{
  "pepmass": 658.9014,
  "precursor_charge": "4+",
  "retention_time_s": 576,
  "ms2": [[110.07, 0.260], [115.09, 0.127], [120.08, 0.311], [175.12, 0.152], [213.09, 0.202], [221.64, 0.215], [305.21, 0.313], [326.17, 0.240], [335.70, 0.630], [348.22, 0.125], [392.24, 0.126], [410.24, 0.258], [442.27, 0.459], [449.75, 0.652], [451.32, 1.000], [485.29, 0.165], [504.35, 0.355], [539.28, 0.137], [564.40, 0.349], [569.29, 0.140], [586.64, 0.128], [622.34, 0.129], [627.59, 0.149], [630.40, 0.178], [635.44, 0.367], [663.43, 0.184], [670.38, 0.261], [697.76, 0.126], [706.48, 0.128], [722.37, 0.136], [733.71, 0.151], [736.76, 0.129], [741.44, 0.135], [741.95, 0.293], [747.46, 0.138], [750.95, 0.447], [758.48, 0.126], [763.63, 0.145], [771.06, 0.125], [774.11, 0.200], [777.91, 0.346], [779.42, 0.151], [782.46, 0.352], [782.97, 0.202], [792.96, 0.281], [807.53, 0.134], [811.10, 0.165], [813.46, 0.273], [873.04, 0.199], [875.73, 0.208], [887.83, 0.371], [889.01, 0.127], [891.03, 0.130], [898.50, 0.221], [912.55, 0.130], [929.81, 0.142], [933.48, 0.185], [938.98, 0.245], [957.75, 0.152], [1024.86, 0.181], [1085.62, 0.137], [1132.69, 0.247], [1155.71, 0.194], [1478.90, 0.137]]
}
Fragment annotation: 451.32 [y(1)], 564.40 [y(2)], 635.44 [y(3)], 706.48 [y(4)], 807.53 [y(5)], 1132.69 [y(8)], 442.27 [b(1)], 221.64 [b(1) 2+], 670.38 [b(3)], 335.70 [b(3) 2+], 392.24 [b(4) 2+], 898.50 [b(5)], 449.75 [b(5) 2+], 750.95 [b(8) 2+], 741.95 [b(8)-H2O 2+], 326.17 [PDL internal], 569.29 [PDLTAA internal], 758.48 [K(+304.21)PDL internal], 110.07 [imm. H], 305.21 [intact tag]
Match: (+304.21)-HVELDVAK(+304.21)PDLTAALK(+304.21) (0.99)
Formula: C101[13C]21H205N23[15N]6O33
Intensity explained: 45%
Cleavages seen: 10 of 15
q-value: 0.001
Protein: Glial fibrillary acidic protein (GFAP, P14136)
Protein positions: 221-236
Order not shown by the fragments: V2-E3, V6-K8, P9-L11

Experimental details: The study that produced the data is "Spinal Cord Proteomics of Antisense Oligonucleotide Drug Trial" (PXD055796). The sample comes from Homo sapiens. Conditions of this sample: run type: fraction series; material: spinal cord tissue; extract: high-pH reversed-phase peptide fraction; fraction: 24. Digest: trypsin. Instrument: Orbitrap Astral; fragmentation: HCD.